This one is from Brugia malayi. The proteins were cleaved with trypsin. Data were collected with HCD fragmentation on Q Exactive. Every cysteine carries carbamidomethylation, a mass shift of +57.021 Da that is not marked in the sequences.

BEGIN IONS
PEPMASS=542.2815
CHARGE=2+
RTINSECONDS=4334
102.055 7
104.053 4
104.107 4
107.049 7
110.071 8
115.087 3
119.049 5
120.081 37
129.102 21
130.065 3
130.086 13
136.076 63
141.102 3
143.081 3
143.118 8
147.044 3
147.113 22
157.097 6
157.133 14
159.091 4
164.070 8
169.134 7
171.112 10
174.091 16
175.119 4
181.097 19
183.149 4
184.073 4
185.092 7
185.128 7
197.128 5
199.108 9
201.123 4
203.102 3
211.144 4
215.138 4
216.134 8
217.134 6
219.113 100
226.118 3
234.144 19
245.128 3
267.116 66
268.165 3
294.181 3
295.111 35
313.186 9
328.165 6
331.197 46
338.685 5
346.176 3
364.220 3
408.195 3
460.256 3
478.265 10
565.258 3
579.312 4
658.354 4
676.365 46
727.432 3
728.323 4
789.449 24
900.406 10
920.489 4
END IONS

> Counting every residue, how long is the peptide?
Its length is 9 residues.

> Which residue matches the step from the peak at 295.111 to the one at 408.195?
The two peaks differ by 113.084; this matches leucine or isoleucine (L/I), residue mass 113.084.

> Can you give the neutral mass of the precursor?
Using (m/z − 1.00728) × 2, the mass is 1082.548 Da.

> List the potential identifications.
YMLPTFPSK
Probability: 99%

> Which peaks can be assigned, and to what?
mz,ion
267.116,a(2)+
136.076,imm(Y)
331.197,y(3)+
676.365,y(6)+
120.081,imm(F)
295.111,b(2)+
789.449,y(7)+
147.113,y(1)+
129.102,y(1)-H2O+
181.097,internal-PT-H2O
234.144,y(2)+
130.086,y(1)-NH3+
171.112,internal-PT-CO
478.265,y(4)+
313.186,y(3)-H2O+
199.108,internal-PT
216.134,y(2)-H2O+
185.092,internal-PS
157.097,internal-PS-CO
217.134,internal-FP-CO
328.165,internal-PTF-H2O
338.685,y(6)++
183.149,internal-LP-CO
211.144,internal-LP
104.053,imm(M)
579.312,y(5)+
920.489,y(8)+
658.354,y(6)-H2O+
408.195,b(3)+
460.256,y(4)-H2O+
245.128,internal-FP
346.176,internal-PTF